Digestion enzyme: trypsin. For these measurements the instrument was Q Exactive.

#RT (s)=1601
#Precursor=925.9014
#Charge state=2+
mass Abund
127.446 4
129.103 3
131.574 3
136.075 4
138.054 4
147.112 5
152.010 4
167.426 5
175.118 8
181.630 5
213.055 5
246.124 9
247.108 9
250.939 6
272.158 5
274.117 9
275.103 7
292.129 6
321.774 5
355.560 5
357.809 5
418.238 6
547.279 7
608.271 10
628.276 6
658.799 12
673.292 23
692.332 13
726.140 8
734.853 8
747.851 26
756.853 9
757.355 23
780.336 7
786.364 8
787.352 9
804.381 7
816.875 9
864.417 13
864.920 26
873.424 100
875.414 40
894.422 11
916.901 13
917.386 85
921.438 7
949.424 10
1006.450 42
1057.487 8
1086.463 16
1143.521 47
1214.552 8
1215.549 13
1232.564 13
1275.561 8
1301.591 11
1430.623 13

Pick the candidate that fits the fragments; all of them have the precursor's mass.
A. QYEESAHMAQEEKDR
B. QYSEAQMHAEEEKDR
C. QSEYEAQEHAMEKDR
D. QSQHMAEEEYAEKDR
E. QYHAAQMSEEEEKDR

Choose A, QYEESAHMAQEEKDR. The b and y ions that match come to 12 for A, 5 for B, 5 for C, 3 for D and 6 for E.

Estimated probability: 0.99
Ions assigned: {"p-NH3++": 917.39, "y9": 1143.52, "y8": 1006.45, "y7": 875.41, "p-H2O++": 916.90, "y12": 1430.62, "y11": 1301.59, "y6-NH3": 787.35, "b2-H2O": 274.12, "y6-H2O": 786.36, "y1": 175.12, "y10": 1214.55, "y6": 804.38, "y4": 547.28, "y13++": 780.34, "b2-NH3": 275.10, "b2": 292.13, "y3": 418.24, "imm(Y)": 136.08}